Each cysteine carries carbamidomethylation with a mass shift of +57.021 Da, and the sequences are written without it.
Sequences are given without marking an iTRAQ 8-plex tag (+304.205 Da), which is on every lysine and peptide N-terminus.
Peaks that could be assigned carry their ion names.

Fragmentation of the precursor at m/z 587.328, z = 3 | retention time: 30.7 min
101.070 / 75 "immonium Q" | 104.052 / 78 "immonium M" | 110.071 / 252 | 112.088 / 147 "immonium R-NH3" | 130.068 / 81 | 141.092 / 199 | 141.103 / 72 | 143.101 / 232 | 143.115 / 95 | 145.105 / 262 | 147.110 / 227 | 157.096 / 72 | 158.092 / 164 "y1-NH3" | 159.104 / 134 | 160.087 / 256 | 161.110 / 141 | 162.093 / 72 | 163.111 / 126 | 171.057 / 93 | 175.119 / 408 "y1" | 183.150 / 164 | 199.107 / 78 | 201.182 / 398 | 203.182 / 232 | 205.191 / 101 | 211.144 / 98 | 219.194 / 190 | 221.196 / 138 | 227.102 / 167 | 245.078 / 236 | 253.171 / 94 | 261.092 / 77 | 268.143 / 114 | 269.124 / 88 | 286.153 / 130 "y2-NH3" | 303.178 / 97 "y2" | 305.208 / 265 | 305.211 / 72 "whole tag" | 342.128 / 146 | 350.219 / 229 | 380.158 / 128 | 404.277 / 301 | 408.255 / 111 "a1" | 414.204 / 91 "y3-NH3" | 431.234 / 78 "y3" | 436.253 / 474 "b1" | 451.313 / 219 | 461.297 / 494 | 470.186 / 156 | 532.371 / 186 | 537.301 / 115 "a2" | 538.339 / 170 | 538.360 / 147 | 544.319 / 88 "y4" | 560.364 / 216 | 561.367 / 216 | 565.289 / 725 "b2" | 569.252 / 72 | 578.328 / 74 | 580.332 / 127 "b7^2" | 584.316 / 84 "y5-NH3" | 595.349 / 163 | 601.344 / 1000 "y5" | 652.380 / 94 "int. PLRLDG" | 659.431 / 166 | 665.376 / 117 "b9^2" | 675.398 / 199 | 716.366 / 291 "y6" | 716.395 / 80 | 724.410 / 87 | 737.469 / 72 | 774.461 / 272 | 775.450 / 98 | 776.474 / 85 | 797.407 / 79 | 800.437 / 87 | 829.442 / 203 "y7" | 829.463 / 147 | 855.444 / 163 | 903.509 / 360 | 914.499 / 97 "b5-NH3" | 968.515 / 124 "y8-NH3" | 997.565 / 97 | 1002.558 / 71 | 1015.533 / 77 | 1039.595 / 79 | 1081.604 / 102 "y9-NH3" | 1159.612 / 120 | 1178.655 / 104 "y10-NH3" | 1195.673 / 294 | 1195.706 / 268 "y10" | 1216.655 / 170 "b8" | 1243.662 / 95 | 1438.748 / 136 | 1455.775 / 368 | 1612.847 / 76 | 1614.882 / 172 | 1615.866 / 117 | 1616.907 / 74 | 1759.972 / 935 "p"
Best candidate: MEPLRLDGLQQR 0.99
Mods: only the fixed ones; Cleavages seen: 9 of 11; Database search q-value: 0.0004; Protein match: Protein Niban 2 (Niban2, Q8R1F1); Location: 409-420; Measured neutral mass: 1758.962 Da; Order not fixed by the main ion series: P3-R5

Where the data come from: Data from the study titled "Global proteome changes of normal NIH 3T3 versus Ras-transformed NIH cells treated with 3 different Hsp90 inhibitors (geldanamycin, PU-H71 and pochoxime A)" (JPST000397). Sample source (organism): Mus musculus. Cell pellets after 24 h inhibitor or DMSO treatment; tryptic digestion, iTRAQ 8-plex labelling, peptide fractionation, LC-MS/MS on TripleTOF 5600, quantification with ProteinPilot. Sample details: material: cultured fibroblast cells; time: 24 h treatment; medium: DMEM with 10% fetal bovine serum; mixed in run: normal NIH-3T3 and Ras-transformed NIH-3T3 cells treated with vehicle (DMSO), geldanamycin, PU-H71 or pochoxime A. Proteolysis: trypsin. Mass spectrometer: TripleTOF 5600.